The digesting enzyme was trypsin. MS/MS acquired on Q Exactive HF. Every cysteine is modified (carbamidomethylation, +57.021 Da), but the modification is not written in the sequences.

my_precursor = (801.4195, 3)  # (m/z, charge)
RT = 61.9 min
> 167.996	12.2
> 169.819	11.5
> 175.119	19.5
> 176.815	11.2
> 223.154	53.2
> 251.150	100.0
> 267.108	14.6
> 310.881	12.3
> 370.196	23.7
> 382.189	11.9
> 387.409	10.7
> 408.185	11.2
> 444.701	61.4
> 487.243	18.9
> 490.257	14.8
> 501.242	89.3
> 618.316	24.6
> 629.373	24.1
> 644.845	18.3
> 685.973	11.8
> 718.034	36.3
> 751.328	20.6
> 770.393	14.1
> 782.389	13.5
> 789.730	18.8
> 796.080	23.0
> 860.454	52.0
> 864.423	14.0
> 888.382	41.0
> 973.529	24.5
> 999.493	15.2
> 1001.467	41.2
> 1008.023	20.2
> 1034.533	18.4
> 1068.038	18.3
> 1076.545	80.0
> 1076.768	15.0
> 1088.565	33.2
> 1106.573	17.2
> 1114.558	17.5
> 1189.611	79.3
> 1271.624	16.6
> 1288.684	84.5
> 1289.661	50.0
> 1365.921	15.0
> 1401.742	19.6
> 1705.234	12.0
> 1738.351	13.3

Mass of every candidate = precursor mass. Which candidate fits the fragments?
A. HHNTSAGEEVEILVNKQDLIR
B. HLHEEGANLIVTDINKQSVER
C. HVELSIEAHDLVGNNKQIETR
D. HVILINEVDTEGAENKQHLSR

B: HLHEEGANLIVTDINKQSVER.

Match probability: 0.99
Ion assignments:
m/z 251.150: b_2
m/z 501.242: b_9²⁺
m/z 1288.684: y_11
m/z 1076.545: y_19²⁺
m/z 1189.611: y_10
m/z 444.701: b_8²⁺
m/z 223.154: a_2
m/z 860.454: y_7
m/z 1001.467: b_9
m/z 888.382: b_8
m/z 718.034: y_19³⁺
m/z 1088.565: y_9
m/z 618.316: y_5
m/z 973.529: y_8
m/z 370.196: b_3-H2O
m/z 1008.023: y_18²⁺
m/z 1401.742: y_12
m/z 175.119: y_1
m/z 644.845: y_11²⁺
m/z 1068.038: y_19-NH3²⁺
m/z 1114.558: b_10
m/z 999.493: y_18-NH3²⁺
m/z 490.257: y_4
m/z 267.108: HE internal